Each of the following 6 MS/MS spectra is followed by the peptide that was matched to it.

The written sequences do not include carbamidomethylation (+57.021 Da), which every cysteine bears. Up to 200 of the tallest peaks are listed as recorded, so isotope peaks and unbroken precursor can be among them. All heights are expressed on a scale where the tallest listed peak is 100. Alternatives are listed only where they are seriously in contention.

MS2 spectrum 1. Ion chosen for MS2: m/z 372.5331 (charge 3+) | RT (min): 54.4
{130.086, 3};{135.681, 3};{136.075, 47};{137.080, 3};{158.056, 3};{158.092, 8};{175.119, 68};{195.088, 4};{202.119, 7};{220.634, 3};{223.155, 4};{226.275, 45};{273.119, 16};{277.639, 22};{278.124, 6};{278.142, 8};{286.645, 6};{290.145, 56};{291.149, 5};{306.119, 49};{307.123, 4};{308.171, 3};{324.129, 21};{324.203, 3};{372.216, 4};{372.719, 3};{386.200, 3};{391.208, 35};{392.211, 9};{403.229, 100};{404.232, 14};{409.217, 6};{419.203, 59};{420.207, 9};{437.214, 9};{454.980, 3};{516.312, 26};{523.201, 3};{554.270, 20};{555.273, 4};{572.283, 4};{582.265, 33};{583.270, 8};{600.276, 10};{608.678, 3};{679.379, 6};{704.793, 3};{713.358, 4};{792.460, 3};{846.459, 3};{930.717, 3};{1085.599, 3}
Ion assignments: 403.229: y3 | 175.119: y1 | 419.203: b4-H2O | 290.145: y2 | 306.119: b3-H2O | 136.075: immonium Y | 582.265: b5-H2O | 516.312: y4 | 324.129: b3 | 273.119: y2-NH3 | 404.232: y3+i | 600.276: b5 | 437.214: b4 | 420.207: b4-H2O+i | 158.092: y1-NH3 | 583.270: b5-H2O+i | 202.119: y3²⁺ | 679.379: y5 | 409.217: a4 | 291.149: y2+i | 713.358: b6 | 195.088: int(GH) | 572.283: a5 | 307.123: b3-H2O+i | 792.460: y6 | 308.171: int(GHI) | 386.200: y3-NH3 | 137.080: immonium Y+i
Rank 1: EGHIYLLDR
Confidence: 99%
Alternatives: none

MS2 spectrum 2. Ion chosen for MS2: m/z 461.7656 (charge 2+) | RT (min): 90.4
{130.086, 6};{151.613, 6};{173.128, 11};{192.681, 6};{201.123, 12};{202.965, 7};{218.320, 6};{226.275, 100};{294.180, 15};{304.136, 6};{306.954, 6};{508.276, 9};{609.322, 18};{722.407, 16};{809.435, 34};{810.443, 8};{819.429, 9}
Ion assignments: 809.435: y7 | 609.322: y5 | 722.407: y6 | 294.180: y2 | 201.123: b2 | 173.128: a2 | 508.276: y4 | 810.443: y7+i | 130.086: y1-NH3
Rank 1: LSLTDVFK
Confidence: 99%
Alternatives: none

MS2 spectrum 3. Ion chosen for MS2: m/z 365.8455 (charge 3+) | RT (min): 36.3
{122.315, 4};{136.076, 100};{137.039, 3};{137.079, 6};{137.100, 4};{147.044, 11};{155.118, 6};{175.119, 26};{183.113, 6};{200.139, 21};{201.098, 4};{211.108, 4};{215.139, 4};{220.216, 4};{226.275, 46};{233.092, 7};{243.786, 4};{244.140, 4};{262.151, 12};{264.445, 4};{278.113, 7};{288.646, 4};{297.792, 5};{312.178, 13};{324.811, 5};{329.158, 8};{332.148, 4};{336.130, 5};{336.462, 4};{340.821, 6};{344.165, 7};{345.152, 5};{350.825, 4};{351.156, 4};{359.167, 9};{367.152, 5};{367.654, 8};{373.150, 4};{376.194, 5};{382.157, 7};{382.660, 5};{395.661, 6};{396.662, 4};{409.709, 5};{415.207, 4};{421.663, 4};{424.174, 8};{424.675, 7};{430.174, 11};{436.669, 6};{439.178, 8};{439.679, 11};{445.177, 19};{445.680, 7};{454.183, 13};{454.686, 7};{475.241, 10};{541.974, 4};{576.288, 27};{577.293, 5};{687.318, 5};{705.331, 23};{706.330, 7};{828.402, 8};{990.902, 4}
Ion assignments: 136.076: immonium Y | 576.288: y4 | 175.119: y1 | 705.331: y5 | 312.178: y2 | 475.241: y3 | 278.113: b2 | 344.165: y5-H2O²⁺ | 706.330: y5+i | 137.079: immonium Y+i | 577.293: y4+i | 409.709: y6²⁺ | 687.318: y5-H2O | 288.646: y4²⁺
Rank 1: YNLETYHR
Confidence: 99%
Alternatives: none

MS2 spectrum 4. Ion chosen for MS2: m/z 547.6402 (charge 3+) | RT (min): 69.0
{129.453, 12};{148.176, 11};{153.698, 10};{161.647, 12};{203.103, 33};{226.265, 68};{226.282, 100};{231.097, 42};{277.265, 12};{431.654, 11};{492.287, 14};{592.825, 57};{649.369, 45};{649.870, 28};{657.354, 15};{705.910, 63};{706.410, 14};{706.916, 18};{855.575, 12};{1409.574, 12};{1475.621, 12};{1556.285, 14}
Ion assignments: 705.910: y13²⁺ | 592.825: y11²⁺ | 649.369: y12²⁺ | 231.097: b2 | 203.103: a2 | 649.870: y12²⁺+i | 706.916: y13²⁺+2i | 492.287: y9²⁺ | 706.410: y13²⁺+i
Rank 1: TELINSLLNRPAGSR
Confidence: 90%
Alternatives: none

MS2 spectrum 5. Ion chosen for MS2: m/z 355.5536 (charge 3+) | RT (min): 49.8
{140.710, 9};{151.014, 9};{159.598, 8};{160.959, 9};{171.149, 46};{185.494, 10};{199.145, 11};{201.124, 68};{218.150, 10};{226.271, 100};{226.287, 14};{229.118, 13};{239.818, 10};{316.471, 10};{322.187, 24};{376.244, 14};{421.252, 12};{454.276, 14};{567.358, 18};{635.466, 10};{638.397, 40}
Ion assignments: 201.124: y2-NH3 | 171.149: a2 | 638.397: y6 | 322.187: int(ALH) | 567.358: y5 | 376.244: y7²⁺ | 454.276: y4 | 229.118: int(DL) | 421.252: int(ALHV) | 199.145: b2 | 218.150: y2
Rank 1: VVDLALHVAK
Confidence: 99%
Alternatives: none

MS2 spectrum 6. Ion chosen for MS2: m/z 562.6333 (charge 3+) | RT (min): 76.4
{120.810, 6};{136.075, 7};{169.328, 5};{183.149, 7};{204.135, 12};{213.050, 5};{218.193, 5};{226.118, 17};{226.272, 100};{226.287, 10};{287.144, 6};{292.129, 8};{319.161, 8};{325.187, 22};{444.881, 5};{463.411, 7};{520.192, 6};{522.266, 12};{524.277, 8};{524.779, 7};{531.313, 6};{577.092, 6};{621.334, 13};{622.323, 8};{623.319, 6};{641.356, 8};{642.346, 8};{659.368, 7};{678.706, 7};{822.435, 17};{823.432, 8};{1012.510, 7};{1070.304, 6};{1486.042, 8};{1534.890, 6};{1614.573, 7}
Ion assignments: 325.187: int(PIN) | 822.435: y7 | 621.334: b6-H2O | 204.135: y2 | 522.266: b5-H2O | 641.356: y6-H2O | 319.161: y3 | 524.277: y9²⁺ | 622.323: b6-NH3 | 823.432: y7+i | 642.346: y6-NH3 | 524.779: y9²⁺+i | 136.075: immonium Y | 659.368: y6 | 531.313: y5
Rank 1: QSPINVPQYQVLDGK
Confidence: 90%
Alternatives: none

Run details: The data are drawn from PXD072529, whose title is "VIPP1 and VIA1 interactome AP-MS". The study's record names Synechocystis sp. PCC 6803 and Chlamydomonas reinhardtii. Digitonin lysis, anti-VIPP1 (Protein A Dynabeads) or anti-FLAG M2 immunoprecipitation, SDS-PAGE, in-gel reduction, alkylation and trypsin digestion; nano-LC C18 with Orbitrap Exploris 480 FAIMS DDA or Orbitrap Astral DIA. The sample: extract: co-immunoprecipitation eluate, in-gel trypsin digest. Proteolysis was carried out with trypsin. Precursors were fragmented using HCD.